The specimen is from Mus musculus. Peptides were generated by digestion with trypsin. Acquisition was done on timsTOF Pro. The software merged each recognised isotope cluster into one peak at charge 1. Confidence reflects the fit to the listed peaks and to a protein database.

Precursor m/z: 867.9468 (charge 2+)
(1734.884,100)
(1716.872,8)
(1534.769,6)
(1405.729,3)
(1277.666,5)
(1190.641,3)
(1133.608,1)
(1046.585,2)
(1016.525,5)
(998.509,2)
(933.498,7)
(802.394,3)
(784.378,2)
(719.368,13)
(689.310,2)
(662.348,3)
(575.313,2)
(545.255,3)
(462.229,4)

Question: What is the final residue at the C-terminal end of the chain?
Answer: The residue is arginine (R).

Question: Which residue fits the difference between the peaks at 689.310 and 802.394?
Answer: The separation is 113.084, consistent with leucine or isoleucine (L/I) at residue mass 113.084.

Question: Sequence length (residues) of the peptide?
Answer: Residue count: 16.

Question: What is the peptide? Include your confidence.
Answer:
  SLEQSGSLK[hydroxyisobutyryl]GSLSAER (90%)

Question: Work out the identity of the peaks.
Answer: y(4) (462.229), y(5) +L (575.313), y(6) +S (662.348), y(7) +G (719.368), y(8) +K[hydroxyisobutyryl] (933.498), y(9) +L (1046.585), y(10) +S (1133.608), y(11) +G (1190.641), y(12) +S (1277.666), y(13) +Q (1405.729), y(14) +E (1534.769), b(5) (545.255), b(7) +GS (689.310), b(8) +L (802.394), b(9) +K[hydroxyisobutyryl] (1016.525), b(8)-H2O (784.378), b(9)-H2O (998.509), precursor (1734.884)

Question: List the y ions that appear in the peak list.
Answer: y4, y5, y6, y7, y8, y9, y10, y11, y12, y13 and y14.